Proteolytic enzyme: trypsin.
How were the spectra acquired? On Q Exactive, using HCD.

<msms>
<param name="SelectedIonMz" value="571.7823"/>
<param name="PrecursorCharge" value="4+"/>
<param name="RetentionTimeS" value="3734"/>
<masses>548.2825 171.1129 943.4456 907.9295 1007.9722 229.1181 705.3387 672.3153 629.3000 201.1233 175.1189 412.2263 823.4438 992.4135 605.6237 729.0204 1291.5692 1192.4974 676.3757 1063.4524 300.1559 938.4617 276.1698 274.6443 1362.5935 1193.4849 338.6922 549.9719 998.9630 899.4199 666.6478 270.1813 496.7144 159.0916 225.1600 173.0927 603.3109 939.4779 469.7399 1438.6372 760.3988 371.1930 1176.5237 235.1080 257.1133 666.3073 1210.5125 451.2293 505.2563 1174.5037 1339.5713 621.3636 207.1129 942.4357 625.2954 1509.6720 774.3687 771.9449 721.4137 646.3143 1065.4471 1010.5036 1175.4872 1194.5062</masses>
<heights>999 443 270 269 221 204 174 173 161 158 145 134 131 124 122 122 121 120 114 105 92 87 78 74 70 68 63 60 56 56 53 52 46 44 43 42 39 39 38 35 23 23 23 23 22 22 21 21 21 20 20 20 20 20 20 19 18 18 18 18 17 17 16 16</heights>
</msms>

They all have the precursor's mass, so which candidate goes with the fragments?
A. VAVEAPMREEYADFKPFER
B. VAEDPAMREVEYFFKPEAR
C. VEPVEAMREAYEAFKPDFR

The answer is A, VAVEAPMREEYADFKPFER.

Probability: 0.99
Peak labels:
* 171.1129 = b2
* 175.1189 = y1
* 201.1233 = internal VE-CO
* 207.1129 = internal YA-CO
* 229.1181 = internal VE
* 235.1080 = internal YA
* 270.1813 = b3
* 274.6443 = y4++
* 276.1698 = internal FK
* 300.1559 = internal AVE
* 338.6922 = y5++
* 371.1930 = internal AVEA
* 412.2263 = y6++
* 451.2293 = y3
* 469.7399 = y7++
* 505.2563 = y8++
* 548.2825 = y4
* 605.6237 = y14+++
* 629.3000 = y15+++
* 672.3153 = y16+++
* 676.3757 = y5
* 705.3387 = y17+++
* 729.0204 = y18+++
* 823.4438 = y6
* 899.4199 = y14-NH3++
* 907.9295 = y14++
* 943.4456 = y15++
* 998.9630 = y16-H2O++
* 1007.9722 = y16++